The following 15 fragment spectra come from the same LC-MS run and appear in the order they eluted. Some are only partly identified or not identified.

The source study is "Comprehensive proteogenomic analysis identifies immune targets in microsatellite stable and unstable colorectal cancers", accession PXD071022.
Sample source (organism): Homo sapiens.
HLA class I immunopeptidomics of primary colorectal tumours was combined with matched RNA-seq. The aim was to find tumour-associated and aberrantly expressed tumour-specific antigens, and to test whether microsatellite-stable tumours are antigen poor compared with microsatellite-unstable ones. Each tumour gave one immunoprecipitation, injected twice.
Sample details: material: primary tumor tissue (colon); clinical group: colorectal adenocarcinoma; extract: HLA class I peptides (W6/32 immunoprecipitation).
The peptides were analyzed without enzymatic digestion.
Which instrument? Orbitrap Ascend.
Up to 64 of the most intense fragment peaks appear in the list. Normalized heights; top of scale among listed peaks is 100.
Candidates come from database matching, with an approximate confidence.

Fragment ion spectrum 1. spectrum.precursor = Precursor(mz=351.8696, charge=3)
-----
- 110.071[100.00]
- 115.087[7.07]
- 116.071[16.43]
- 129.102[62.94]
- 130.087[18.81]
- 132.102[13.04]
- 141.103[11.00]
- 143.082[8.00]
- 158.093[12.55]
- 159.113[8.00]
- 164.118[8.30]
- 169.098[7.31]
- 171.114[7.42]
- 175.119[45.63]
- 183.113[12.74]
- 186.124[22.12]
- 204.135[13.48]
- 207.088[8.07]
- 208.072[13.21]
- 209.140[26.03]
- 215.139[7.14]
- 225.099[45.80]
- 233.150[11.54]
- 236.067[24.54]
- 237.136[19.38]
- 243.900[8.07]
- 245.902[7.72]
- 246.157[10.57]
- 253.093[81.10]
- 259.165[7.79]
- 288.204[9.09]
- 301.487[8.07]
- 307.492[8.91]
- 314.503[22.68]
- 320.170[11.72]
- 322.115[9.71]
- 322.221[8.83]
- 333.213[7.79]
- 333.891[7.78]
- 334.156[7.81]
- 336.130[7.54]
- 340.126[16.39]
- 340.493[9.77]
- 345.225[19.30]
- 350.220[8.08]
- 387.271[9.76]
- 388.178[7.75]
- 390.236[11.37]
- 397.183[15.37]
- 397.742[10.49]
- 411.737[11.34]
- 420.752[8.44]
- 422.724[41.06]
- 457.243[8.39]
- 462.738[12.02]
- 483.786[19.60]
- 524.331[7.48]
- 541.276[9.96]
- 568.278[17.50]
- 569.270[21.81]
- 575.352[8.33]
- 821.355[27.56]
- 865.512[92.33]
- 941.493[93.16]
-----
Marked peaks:
  175.119 y1
  288.204 y2
  387.271 y3
  524.331 y4
  397.742 y6(2+)
  865.512 y7
  483.786 y8(2+)
  158.093 y1-17
  350.220 internal HVL
  110.071 imm(H)
Peptide call: STANRHVLR
Conf.: 0.99
Runners-up: nothing close
Elemental formula: C43H76N18O13; Cleavages seen: 7 of 8

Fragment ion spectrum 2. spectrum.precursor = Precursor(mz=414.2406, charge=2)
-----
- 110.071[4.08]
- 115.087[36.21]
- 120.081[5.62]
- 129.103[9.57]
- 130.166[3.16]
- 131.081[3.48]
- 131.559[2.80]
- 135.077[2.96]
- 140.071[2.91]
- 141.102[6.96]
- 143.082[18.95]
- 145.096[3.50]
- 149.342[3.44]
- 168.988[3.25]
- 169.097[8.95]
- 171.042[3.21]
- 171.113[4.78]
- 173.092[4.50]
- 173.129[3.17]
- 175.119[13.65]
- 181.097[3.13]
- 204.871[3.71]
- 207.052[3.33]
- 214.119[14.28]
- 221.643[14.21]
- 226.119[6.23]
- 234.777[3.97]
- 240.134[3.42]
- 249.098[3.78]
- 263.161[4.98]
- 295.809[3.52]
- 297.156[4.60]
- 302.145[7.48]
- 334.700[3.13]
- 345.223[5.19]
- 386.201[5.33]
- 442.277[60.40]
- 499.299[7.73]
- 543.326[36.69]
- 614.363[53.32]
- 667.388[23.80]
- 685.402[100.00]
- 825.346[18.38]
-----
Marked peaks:
  175.119 y1
  345.223 y3
  442.277 y4
  221.643 y4(2+)
  543.326 y5
  614.363 y6
  685.402 y7
  143.082 b2
  214.119 b3
  386.201 b5
  263.161 y5-18(2+)
  667.388 y7-18
  115.087 a2
  141.102 internal PA-28
  145.096 internal AT-28
  169.097 internal PA
  171.113 internal AV
  173.092 internal AT
Peptide call: AAAATPAVR
Conf.: 0.99
Runners-up: nothing close
Elemental formula: C35H62N12O11; Cleavages seen: 6 of 8

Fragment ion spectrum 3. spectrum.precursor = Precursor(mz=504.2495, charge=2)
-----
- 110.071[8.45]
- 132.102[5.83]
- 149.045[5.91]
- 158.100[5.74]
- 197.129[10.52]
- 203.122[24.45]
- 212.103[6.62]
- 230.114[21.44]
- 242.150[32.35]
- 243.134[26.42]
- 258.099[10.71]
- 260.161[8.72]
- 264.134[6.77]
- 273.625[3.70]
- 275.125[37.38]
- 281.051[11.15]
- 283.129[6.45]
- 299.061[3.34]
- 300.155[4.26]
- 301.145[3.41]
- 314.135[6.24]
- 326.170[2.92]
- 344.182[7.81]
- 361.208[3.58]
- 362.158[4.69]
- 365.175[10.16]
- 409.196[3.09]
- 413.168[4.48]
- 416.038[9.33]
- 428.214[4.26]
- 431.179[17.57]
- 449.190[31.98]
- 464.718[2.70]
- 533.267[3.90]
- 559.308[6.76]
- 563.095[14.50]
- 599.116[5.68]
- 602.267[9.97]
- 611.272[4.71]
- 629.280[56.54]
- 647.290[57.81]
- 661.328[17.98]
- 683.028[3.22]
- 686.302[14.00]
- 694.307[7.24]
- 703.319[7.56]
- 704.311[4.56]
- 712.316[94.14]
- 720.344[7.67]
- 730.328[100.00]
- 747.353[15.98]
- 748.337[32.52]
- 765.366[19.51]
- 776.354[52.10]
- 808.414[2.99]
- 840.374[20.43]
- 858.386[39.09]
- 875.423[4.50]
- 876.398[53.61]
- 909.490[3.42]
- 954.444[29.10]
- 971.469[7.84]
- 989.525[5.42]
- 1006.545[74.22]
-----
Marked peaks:
  132.102 y1
  260.161 y2
  361.208 y3
  559.308 y5
  275.125 b2
  362.158 b3
  449.190 b4
  273.625 b5(2+)
  647.290 b6
  748.337 b7
  876.398 b8
  242.150 y2-18
  243.134 y2-17
  344.182 y3-17
  431.179 b4-18
  629.280 b6-18
  730.328 b7-18
  858.386 b8-18
  720.344 a7
  212.103 internal TQ-18
  230.114 internal TQ
  300.155 internal PTT
  428.214 internal PTTQ
  110.071 imm(H)
Peptide call: HHSSPTTQI
Conf.: 0.99
Runners-up: nothing close
Elemental formula: C42H66N14O15; Cleavages seen: 7 of 8

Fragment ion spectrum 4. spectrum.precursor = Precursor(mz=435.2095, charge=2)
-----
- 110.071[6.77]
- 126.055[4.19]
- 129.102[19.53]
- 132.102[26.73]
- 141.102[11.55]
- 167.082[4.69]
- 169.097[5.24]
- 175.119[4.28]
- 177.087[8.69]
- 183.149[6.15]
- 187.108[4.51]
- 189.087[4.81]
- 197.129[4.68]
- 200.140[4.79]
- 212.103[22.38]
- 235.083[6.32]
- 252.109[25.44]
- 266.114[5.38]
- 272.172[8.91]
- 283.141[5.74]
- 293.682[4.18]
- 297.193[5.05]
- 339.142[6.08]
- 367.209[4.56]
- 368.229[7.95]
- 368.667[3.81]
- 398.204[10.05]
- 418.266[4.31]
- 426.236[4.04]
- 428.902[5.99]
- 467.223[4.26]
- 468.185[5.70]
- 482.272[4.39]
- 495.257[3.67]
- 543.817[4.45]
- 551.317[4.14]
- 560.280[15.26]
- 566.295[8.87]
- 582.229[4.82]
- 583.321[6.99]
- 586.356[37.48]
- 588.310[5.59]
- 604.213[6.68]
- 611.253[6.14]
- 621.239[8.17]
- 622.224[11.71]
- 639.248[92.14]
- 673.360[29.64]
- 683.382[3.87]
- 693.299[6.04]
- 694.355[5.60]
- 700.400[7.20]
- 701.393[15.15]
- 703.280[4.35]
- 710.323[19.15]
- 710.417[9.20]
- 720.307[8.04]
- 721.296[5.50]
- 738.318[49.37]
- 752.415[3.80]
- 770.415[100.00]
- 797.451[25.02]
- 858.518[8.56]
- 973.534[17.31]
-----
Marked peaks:
  132.102 y1
  252.109 b2
  339.142 b3
  468.185 b4
  582.229 b6
  639.248 b7
  738.318 b8
  235.083 b2-17
  621.239 b7-18
  622.224 b7-17
  720.307 b8-18
  721.296 b8-17
  611.253 a7
  710.323 a8
  110.071 imm(H)
Peptide call: NHSEGGGVI
Conf.: 0.99
Runners-up: nothing close
Elemental formula: C35H56N12O14; Cleavages seen: 6 of 8
Likely co-fragmented peptide: APNPAKATV (2+), giving b2 169.097, b3 283.141, y4 418.266, y6 586.356, y7 700.400, y8 797.451

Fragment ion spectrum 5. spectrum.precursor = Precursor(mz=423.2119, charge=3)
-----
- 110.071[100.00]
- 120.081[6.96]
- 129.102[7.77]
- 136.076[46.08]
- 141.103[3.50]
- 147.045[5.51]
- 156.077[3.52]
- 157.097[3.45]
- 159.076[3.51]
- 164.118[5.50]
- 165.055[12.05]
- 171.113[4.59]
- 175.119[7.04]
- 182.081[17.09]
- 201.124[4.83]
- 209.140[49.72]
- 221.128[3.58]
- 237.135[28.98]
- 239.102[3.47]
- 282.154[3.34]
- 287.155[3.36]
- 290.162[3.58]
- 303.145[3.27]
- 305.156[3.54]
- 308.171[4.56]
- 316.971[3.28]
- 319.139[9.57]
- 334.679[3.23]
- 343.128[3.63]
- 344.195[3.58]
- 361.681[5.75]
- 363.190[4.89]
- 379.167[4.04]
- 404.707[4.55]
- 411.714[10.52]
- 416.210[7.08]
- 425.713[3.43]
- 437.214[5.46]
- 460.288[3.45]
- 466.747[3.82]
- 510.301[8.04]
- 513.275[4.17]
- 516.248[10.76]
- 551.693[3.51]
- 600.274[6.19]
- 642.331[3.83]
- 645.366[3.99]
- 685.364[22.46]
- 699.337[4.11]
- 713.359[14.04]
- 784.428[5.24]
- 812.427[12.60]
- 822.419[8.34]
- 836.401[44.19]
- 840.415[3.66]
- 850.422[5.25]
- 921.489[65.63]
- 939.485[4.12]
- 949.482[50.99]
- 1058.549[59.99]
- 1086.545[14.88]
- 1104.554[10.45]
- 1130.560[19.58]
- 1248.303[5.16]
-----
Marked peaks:
  182.081 y1
  319.139 y2
  416.210 y6(2+)
  516.248 y8(2+)
  1130.560 y9
  237.135 b2
  308.171 b3
  437.214 b4
  361.681 b6(2+)
  836.401 b7
  949.482 b8
  1086.545 b9
  290.162 b3-18
  209.140 a2
  921.489 a8
  1058.549 a9
  171.113 internal VA
  513.275 internal ERNI
  110.071 imm(H)
  136.076 imm(Y)
Peptide call: HVAEERNIHY
Conf.: 0.99
Runners-up: nothing close
Elemental formula: C55H82N18O17; Cleavages seen: 8 of 9

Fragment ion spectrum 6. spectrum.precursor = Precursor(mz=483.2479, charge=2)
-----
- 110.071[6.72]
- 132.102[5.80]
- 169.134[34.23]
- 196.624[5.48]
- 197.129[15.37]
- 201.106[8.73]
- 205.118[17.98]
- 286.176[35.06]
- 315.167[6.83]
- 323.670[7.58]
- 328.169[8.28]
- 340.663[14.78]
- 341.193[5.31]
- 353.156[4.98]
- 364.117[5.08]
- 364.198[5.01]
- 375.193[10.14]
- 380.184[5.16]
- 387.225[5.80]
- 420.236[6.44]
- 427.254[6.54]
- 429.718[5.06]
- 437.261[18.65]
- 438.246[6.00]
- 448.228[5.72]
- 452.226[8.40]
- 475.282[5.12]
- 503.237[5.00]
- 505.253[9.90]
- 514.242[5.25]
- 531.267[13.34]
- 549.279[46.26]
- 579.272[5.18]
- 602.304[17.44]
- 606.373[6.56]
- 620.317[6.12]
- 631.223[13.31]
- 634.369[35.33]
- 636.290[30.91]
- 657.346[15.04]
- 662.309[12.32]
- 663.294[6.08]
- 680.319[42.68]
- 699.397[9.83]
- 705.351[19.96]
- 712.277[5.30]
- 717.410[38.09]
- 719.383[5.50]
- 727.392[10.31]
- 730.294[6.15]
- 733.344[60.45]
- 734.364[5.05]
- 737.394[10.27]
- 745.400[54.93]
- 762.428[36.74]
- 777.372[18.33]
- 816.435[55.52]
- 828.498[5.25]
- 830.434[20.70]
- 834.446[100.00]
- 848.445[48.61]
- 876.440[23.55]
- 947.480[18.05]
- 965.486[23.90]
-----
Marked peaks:
  286.176 y3
  387.225 y4
  737.394 y7
  834.446 y8
  328.169 b3
  579.272 b5
  680.319 b6
  340.663 b6(2+)
  777.372 b7
  876.440 b8
  620.317 y6-18
  719.383 y7-18
  816.435 y8-18
  662.309 b6-18
  663.294 b6-17
  380.184 b7-18(2+)
  429.718 b8-18(2+)
  201.106 a2
  848.445 a8
  965.486 precursor
  353.156 internal NHT
  448.228 internal PVNH
  452.226 internal VNHT
  549.279 internal PVNHT
  110.071 imm(H)
Peptide call: MPVNHTPVA
Conf.: 0.99
Runners-up: nothing close
Elemental formula: C42H68N12O12S; Cleavages seen: 7 of 8

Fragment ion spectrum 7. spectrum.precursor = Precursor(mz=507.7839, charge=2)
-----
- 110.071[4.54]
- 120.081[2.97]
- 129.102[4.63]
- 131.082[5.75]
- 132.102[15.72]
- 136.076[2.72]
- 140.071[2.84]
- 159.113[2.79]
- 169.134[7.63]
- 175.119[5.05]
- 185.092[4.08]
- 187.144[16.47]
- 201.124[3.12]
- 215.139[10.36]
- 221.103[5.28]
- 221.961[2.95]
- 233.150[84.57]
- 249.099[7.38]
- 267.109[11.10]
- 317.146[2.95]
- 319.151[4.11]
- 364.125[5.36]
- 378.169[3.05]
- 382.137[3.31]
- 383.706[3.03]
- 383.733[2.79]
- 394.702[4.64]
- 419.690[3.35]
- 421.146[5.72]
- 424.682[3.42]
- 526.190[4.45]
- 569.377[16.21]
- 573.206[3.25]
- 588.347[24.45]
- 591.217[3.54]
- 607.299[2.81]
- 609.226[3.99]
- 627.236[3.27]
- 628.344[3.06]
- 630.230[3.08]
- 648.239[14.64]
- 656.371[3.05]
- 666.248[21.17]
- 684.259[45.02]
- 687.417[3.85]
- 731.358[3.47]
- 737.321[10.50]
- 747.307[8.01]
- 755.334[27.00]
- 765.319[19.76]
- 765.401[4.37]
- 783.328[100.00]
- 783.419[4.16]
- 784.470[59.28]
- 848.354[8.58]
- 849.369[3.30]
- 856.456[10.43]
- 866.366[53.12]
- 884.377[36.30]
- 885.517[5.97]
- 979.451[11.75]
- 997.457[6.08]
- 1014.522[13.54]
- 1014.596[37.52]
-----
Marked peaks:
  175.119 y1
  588.347 y5
  687.417 y6
  784.470 y7
  885.517 y8
  383.733 y7-18(2+)
Peptide call: ETPVSQVVR
Conf.: 0.90
Runners-up: nothing close
Elemental formula: C43H75N13O15; Cleavages seen: 5 of 8

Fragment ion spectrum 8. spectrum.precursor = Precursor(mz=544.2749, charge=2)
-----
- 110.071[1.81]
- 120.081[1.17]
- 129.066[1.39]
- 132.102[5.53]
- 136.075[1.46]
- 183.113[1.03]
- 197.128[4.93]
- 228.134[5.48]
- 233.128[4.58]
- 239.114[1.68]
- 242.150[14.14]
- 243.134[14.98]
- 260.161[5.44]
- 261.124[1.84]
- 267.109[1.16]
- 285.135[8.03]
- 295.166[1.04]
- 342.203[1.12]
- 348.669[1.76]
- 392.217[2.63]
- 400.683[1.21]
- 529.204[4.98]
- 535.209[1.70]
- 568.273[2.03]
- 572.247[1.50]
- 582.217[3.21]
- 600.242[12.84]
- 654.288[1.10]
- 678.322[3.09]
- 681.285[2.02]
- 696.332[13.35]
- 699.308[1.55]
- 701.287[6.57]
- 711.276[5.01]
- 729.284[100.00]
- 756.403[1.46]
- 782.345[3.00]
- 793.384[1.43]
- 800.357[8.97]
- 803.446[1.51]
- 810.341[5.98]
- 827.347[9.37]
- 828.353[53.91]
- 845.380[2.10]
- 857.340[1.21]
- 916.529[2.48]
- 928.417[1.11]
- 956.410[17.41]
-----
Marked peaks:
  132.102 y1
  295.166 y2
  392.217 y3
  239.114 b2
  568.273 b5
  696.332 b6
  348.669 b6(2+)
  793.384 b7
  678.322 b6-18
  110.071 imm(H)
  136.075 imm(Y)
Peptide call: THSLEQPYL
Conf.: 0.90
Runners-up: nothing close
Elemental formula: C49H74N12O16; Cleavages seen: 5 of 8

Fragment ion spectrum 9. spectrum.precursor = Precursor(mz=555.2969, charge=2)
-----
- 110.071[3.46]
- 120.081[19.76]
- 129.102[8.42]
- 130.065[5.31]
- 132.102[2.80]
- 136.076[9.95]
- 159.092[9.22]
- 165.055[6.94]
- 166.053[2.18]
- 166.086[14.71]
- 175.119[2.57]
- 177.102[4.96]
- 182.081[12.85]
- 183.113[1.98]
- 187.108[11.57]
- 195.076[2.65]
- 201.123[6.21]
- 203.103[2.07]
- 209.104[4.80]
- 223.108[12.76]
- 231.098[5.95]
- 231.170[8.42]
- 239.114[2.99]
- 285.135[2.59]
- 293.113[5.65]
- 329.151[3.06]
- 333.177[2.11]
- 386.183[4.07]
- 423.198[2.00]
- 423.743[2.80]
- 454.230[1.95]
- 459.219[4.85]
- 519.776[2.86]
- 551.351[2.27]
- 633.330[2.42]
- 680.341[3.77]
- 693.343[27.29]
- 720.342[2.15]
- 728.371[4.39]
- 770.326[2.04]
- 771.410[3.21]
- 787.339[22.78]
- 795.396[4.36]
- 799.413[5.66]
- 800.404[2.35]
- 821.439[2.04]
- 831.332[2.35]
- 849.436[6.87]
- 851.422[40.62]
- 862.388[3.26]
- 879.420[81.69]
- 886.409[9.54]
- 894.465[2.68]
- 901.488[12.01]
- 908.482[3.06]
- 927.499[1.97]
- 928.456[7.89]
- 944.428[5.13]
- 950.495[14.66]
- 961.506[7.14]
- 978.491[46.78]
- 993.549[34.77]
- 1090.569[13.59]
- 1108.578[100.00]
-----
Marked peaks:
  132.102 y1
  231.170 y2
  901.488 y7
  519.776 y8(2+)
  209.104 b2
  693.343 b6
  879.420 b7
  978.491 b8
  239.114 b4-17(2+)
  862.388 b7-17
  851.422 a7
  950.495 a8
  386.183 internal QAW
  110.071 imm(H)
  159.092 imm(W)
Peptide call: AHERQAWVI
Conf.: 0.99
Runners-up: nothing close
Elemental formula: C50H76N16O13; Cleavages seen: 5 of 8

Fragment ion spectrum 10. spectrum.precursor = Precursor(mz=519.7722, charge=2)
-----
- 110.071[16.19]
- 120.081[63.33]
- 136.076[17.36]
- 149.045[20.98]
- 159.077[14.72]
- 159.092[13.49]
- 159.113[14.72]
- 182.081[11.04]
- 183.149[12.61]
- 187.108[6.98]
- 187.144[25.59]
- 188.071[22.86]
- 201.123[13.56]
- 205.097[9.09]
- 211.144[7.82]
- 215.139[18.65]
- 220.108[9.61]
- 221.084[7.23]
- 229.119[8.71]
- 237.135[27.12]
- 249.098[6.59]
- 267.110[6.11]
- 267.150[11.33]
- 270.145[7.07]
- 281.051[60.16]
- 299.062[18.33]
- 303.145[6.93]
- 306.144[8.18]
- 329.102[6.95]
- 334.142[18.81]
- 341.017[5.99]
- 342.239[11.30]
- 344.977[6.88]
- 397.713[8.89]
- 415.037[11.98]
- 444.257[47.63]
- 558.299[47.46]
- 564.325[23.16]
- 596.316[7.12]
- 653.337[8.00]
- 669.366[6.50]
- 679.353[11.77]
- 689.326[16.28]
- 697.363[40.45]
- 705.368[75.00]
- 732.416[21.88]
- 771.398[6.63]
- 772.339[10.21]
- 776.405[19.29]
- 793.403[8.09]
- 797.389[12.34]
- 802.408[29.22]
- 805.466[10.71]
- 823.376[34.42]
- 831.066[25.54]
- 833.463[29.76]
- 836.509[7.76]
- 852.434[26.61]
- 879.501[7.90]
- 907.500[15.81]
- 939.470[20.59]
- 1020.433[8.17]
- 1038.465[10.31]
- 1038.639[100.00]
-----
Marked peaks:
  303.145 y2
  689.326 y6
  802.408 y7
  939.470 y8
  237.135 b2
  110.071 imm(H)
  120.081 imm(F)
Peptide call: VHIADVTHF
Conf.: 0.90
Runners-up: nothing close
Elemental formula: C48H71N13O13; Cleavages seen: 4 of 8

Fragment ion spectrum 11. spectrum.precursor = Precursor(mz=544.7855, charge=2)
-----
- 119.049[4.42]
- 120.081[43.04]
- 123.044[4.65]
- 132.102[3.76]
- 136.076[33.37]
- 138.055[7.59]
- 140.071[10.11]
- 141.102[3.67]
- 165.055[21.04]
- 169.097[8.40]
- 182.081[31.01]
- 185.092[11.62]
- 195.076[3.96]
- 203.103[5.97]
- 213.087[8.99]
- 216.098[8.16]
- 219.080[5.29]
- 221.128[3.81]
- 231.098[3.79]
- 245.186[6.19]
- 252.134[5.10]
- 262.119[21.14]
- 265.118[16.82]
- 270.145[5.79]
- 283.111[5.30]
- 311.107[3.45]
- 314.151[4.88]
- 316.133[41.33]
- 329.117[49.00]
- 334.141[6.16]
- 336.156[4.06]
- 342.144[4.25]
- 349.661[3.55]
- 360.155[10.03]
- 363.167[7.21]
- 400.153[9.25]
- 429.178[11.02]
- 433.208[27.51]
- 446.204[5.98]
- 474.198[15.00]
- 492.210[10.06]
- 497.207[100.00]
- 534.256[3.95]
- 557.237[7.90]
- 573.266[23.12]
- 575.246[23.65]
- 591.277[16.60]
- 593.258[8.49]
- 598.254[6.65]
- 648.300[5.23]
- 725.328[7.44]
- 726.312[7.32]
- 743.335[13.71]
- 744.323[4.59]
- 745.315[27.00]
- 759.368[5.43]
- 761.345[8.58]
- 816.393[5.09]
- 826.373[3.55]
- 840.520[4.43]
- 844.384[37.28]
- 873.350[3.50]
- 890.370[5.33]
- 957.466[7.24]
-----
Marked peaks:
  132.102 y1
  245.186 y2
  745.315 b6
  844.384 b7
  957.466 b8
  826.373 b7-18
  816.393 a7
  136.076 imm(Y)
Peptide call: VHYSEEVLL
Conf.: 0.60
Runners-up: PAEPNFSTLL, 0.20; other, 0.20
Different peptides fit this precursor.
Likely co-fragmented peptide: ETFNVPAM(ox)Y (2+), giving y1 182.081, b2 231.098, y2 329.117, y3 400.153, b4 492.210, y4 497.207, b5 591.277, b7 759.368

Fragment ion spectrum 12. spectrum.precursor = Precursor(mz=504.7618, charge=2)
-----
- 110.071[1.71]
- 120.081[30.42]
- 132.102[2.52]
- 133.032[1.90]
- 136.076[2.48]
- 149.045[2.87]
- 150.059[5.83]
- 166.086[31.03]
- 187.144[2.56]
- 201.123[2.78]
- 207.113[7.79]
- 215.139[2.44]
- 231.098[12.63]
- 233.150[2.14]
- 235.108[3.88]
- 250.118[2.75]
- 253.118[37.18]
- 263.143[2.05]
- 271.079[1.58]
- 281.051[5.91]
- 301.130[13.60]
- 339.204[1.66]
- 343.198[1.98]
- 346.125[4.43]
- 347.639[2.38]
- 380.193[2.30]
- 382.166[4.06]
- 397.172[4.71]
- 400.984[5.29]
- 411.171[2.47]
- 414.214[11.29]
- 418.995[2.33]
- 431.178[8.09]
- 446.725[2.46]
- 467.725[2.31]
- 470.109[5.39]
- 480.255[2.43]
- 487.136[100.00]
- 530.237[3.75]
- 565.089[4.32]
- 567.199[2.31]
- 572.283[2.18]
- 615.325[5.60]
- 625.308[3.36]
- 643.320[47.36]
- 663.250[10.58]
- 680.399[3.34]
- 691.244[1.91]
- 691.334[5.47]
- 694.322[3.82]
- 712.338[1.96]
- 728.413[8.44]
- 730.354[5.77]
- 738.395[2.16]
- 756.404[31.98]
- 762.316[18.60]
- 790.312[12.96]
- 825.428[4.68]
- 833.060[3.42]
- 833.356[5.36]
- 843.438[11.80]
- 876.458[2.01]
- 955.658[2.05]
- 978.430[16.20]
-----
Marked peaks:
  166.086 y1
  253.118 y2
  301.130 b2
  414.214 b3
  572.283 b5
  643.320 b6
  756.404 b7
  843.438 b8
  235.108 y2-18
  625.308 b6-18
  738.395 b7-18
  825.428 b8-18
  615.325 a6
  728.413 a7
  187.144 internal IT-28
  201.123 internal IS
  215.139 internal IT
  343.198 internal ITGA
  110.071 imm(H)
  120.081 imm(F)
  136.076 imm(Y)
Peptide call: YHITGAISF
Conf.: 0.98
Runners-up: nothing close
Elemental formula: C48H69N11O13; Cleavages seen: 6 of 8

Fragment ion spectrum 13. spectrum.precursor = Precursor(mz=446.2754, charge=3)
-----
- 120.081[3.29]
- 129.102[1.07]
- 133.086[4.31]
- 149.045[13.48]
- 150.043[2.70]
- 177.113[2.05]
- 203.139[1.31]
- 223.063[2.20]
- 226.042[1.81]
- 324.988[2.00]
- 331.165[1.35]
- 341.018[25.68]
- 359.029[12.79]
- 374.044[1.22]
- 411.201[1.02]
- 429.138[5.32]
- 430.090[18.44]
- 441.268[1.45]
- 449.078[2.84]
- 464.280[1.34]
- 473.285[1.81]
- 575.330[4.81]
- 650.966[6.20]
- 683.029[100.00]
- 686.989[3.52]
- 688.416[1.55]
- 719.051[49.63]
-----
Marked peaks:
  473.285 b8(2+)
  464.280 b8-18(2+)
  120.081 imm(F)
Peptide call: RHEPLAKIILF
Conf.: 0.60
Runners-up: other, 0.40

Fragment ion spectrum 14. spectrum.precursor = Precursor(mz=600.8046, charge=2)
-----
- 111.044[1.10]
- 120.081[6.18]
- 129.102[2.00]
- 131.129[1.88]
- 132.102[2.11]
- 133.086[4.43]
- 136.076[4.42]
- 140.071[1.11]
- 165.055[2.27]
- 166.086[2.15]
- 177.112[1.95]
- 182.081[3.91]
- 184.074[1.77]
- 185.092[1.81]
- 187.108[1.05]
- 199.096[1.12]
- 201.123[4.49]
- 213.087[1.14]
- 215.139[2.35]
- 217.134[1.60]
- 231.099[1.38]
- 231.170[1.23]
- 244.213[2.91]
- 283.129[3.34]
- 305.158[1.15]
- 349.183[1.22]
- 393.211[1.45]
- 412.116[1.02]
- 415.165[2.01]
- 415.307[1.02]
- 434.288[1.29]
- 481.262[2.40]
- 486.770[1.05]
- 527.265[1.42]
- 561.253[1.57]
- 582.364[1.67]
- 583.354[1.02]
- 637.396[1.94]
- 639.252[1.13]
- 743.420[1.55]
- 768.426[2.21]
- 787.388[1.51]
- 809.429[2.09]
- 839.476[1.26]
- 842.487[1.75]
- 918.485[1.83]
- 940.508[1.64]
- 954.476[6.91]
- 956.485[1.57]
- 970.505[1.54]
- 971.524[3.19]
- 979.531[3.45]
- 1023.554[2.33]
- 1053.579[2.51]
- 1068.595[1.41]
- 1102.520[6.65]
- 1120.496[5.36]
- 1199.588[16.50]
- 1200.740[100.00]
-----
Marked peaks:
  182.081 y1
  283.129 y2
  637.396 y5
  768.426 y6
  839.476 y7
  970.505 y8
  231.099 b2
  918.485 b8
  213.087 b2-18
  415.165 b4-18
  787.388 b7-18
  136.076 imm(Y)
Peptide call: ETMAMKLLTY
Conf.: 0.90
Runners-up: nothing close
Elemental formula: C53H89N11O16S2; Cleavages seen: 6 of 9

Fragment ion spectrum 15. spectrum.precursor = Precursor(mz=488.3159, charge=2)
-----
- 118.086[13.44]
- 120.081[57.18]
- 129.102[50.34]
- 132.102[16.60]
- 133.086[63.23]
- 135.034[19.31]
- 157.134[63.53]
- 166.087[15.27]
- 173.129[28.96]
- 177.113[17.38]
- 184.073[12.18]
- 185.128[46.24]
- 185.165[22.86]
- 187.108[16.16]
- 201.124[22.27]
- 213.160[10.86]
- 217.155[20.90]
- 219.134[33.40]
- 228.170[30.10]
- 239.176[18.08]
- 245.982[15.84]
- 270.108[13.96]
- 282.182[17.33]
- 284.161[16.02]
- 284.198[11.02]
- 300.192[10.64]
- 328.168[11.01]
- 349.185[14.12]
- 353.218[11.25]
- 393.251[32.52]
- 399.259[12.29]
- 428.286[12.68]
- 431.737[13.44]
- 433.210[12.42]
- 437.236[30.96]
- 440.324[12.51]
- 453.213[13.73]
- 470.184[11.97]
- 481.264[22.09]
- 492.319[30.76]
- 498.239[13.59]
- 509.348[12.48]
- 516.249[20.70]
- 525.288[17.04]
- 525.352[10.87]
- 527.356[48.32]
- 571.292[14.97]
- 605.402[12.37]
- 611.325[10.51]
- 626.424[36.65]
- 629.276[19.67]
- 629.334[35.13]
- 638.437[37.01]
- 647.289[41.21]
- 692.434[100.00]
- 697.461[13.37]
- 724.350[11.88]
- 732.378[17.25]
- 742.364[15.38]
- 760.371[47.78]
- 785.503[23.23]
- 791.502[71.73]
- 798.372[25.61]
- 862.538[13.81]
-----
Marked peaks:
  166.087 y1
  393.251 y3
  492.319 y4
  605.402 y5
  692.434 y6
  791.502 y7
  862.538 y8
  185.128 b2
  284.198 b3
  353.218 b4-18
  157.134 a2
  282.182 internal VSL-18
  300.192 internal VSL
  399.259 internal VSLV
  428.286 internal SLVK
  440.324 internal LVKV
  120.081 imm(F)
Peptide call: LAVSLVKVF
Conf.: 0.99
Runners-up: nothing close
Elemental formula: C48H82N10O11; Cleavages seen: 7 of 8